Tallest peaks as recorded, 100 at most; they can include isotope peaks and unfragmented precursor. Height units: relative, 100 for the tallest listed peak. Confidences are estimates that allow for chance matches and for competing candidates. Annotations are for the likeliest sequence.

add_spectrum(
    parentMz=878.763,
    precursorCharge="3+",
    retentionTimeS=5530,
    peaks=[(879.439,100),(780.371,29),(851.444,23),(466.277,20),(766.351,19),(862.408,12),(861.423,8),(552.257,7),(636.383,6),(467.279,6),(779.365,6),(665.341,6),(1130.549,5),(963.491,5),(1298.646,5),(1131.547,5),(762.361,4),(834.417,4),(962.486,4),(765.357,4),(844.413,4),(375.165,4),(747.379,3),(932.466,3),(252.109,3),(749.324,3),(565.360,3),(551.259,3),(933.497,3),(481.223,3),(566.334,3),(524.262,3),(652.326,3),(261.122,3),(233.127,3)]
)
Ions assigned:
y4 466.277
y6 +AV 636.383
y10 1130.549
y12 +PA 1298.646
b8 962.486
y14-H2O²⁺ 779.365
int(PYN) 375.165
y4 isotope 467.279
b8 isotope 963.491
y10 isotope 1131.547
Sequence: LKEEGYELPYNPATDDYAVPPPR
Certainty: possible
Neutral mass: 2633.267 Da

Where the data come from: Sample species: Mus musculus. Peptides were generated by digestion with trypsin. Instrument: Orbitrap Exploris 480; fragmentation: HCD.